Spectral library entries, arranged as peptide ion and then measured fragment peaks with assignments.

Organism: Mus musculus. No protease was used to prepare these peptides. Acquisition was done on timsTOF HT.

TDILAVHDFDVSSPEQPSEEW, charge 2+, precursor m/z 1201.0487
- {302.52, 2}
- {314.13, 2} <internal SPE>
- {316.12, 1}
- {316.13, 3} <y_2-H2O>
- {334.14, 2} <y_2>
- {415.18, 1}
- {415.19, 1}
- {415.25, 2}
- {443.18, 10} <internal PSEE>
- {443.25, 1} <b_4>
- {463.18, 2} <y_3>
- {514.29, 4} <b_5>
- {527.26, 1}
- {529.24, 1}
- {613.36, 2} <b_6>
- {629.26, 3} <y_5-H2O>
- {647.27, 100} <y_5>
- {650.29, 1}
- {750.36, 2}
- {758.31, 2} <y_6-NH3>
- {775.33, 12} <y_6>
- {797.34, 3}
- {821.87, 2}
- {842.35, 1}
- {863.93, 1}
- {865.45, 2} <b_8>
- {868.91, 1} <b_16-H2O^2>
- {877.93, 2} <b_16^2>
- {878.45, 2}
- {905.37, 1}
- {926.94, 3}
- {972.40, 2}
- {979.81, 1}
- {981.44, 1}
- {985.40, 2}
- {1001.42, 41} <y_8>
- {1012.51, 4} <b_9>
- {1025.97, 1} <b_19-NH3^2>
- {1034.48, 6} <b_19^2>
- {1036.96, 2}
- {1088.45, 8} <y_9>
- {1090.44, 2}
- {1090.48, 4} <b_20-NH3^2>
- {1091.47, 2}
- {1093.51, 1}
- {1099.00, 10} <b_20^2>
- {1099.04, 2}
- {1099.51, 20} <b_20^2+i>
- {1125.90, 2}
- {1127.54, 2} <b_10>
- {1175.48, 11} <y_10>
- {1177.49, 4}
- {1183.54, 1}
- {1192.03, 4} <prec-H2O^2>
- {1192.54, 7} <prec-NH3^2>
- {1197.42, 1}
- {1226.61, 11} <b_11>
- {1274.56, 2} <y_11>
- {1313.62, 2} <b_12>
- {1314.64, 5}
- {1383.66, 2}
- {1400.67, 6} <b_13>
- {1401.67, 7} <b_13+i>
- {1441.68, 1}
Confidence: very strong

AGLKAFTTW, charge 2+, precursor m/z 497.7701
- {188.07, 57}
- {219.11, 10} <internal AF>
- {242.18, 15}
- {276.13, 11}
- {280.68, 10}
- {288.14, 10} <y_2-H2O>
- {302.15, 10}
- {306.14, 59} <y_2>
- {332.16, 16}
- {337.67, 11}
- {352.23, 17} <b_4-H2O>
- {370.24, 20} <b_4>
- {371.17, 21}
- {385.19, 10}
- {386.72, 18} <b_8-H2O^2>
- {387.27, 11}
- {403.20, 16}
- {406.11, 11}
- {413.29, 14}
- {421.21, 21} <internal AFTT>
- {423.27, 27} <b_5-H2O>
- {423.28, 13}
- {430.24, 15}
- {435.28, 16}
- {436.25, 17}
- {441.28, 36} <b_5>
- {448.26, 17} <internal KAFT>
- {471.29, 22}
- {474.24, 12}
- {479.76, 47}
- {481.04, 12}
- {513.28, 16}
- {519.33, 11}
- {524.32, 29}
- {526.55, 11}
- {529.30, 11}
- {531.29, 24}
- {542.33, 12}
- {542.34, 14}
- {543.33, 20}
- {564.26, 12}
- {571.37, 11}
- {588.35, 75} <b_6>
- {589.27, 11}
- {589.36, 21}
- {600.35, 27}
- {609.34, 15}
- {625.37, 12}
- {644.37, 13}
- {671.39, 100} <b_7-H2O>
- {689.40, 88} <b_7>
- {719.40, 20}
- {745.42, 12}
- {753.40, 32} <y_6>
- {754.43, 57}
- {756.42, 10}
- {763.45, 12}
- {772.42, 11}
- {772.43, 37} <b_8-H2O>
- {772.45, 20}
- {773.44, 38}
- {774.43, 12}
- {790.45, 95} <b_8>
- {923.49, 15} <y_8>
Confidence: very strong

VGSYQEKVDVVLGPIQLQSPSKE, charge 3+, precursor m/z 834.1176
- {313.18, 4} <internal PSK>
- {314.17, 4} <internal VDV>
- {396.22, 9} <internal GPIQ>
- {400.22, 6} <internal SPSK>
- {407.19, 4} <b_4>
- {442.27, 10} <internal KVDV>
- {460.24, 50} <y_4>
- {462.24, 4}
- {503.75, 19} <b_9^2>
- {535.25, 7} <b_5>
- {539.28, 13}
- {544.27, 6} <b_10-H2O^2>
- {547.27, 52} <y_5>
- {553.28, 62} <b_10^2>
- {555.80, 7}
- {560.29, 5}
- {563.81, 100} <y_10^2>
- {580.31, 5}
- {580.34, 5} <internal PIQLQ>
- {581.79, 5}
- {583.31, 4} <y_11-H2O^2>
- {583.81, 8} <y_11-NH3^2>
- {588.82, 11}
- {592.32, 58} <y_11^2>
- {593.81, 5} <b_11-H2O^2>
- {596.33, 4}
- {602.82, 57} <b_11^2>
- {609.82, 17}
- {624.34, 7}
- {631.83, 5}
- {637.37, 4}
- {638.34, 13}
- {638.37, 6}
- {645.36, 7}
- {645.86, 8}
- {648.86, 40} <y_12^2>
- {659.36, 32} <b_12^2>
- {664.30, 12} <b_6>
- {674.38, 5}
- {675.33, 25} <y_6>
- {679.36, 6}
- {687.87, 17} <b_13^2>
- {688.37, 19} <b_13^2+i>
- {698.90, 5}
- {788.42, 22} <y_7>
- {793.44, 5}
- {856.96, 10} <b_16^2>
- {913.52, 4} <b_17^2>
- {914.01, 5}
- {916.47, 23} <y_8>
- {977.55, 5} <b_18^2>
- {978.05, 11} <b_18^2+i>
- {1006.49, 10} <b_9>
- {1021.05, 8} <b_19^2>
- {1021.55, 21}
- {1105.55, 22} <b_10>
- {1126.61, 28} <y_10>
- {1183.63, 30} <y_11>
- {1204.62, 11} <b_11>
- {1206.63, 9}
- {1296.71, 4} <y_12>
- {1297.71, 5} <y_12+i>
- {1317.70, 9} <b_12>
- {1374.72, 7} <b_13>
Confidence: very strong